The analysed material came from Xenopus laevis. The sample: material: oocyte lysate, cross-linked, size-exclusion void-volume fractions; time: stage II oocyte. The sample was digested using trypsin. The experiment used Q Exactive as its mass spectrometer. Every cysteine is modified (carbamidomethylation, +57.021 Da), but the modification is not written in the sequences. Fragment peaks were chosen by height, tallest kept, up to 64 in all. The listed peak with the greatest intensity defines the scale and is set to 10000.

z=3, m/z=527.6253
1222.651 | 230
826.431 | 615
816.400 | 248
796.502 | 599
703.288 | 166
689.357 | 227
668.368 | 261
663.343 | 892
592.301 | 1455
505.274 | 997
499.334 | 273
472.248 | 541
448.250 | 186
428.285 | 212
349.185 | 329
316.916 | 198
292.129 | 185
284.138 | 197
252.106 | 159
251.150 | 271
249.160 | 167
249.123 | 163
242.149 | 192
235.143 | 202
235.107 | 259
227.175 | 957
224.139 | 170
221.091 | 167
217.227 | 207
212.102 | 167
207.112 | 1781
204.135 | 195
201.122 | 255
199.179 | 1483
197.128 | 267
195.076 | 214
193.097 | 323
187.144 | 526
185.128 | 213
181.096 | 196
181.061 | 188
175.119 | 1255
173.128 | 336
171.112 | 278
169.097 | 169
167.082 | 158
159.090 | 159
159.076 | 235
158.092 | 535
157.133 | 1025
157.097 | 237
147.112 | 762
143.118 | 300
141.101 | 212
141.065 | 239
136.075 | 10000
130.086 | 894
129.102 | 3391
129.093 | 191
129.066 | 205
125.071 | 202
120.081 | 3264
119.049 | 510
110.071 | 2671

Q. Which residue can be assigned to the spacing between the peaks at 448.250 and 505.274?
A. The distance between the peaks is 57.024, which fits the residue mass of glycine (G), 57.021.

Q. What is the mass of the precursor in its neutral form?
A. The neutral mass is 1579.854 Da, from (m/z − 1.00728) × 3.

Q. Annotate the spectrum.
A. 136.075 is Y immonium; 129.102 is internal GV-CO; 199.179 is a2; 592.301 is y6; 175.119 is y1; 157.133 is internal LA-CO; 505.274 is y5; 227.175 is b2; 663.343 is y7; 158.092 is y1-NH3; 349.185 is y3; 141.065 is internal AS-H2O; 157.097 is internal GV; 159.076 is internal AS; 185.128 is internal LA; 448.250 is y4

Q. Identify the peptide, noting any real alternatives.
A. LIYRASTLASGVSSR - good, 90%

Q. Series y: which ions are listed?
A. y1, y3, y4, y5, y6 and y7.

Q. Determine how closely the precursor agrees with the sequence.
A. Expected m/z 527.6300; deviation -8.9 ppm.

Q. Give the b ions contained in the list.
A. b2.

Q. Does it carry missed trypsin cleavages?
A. Count: 1. Location: after R4.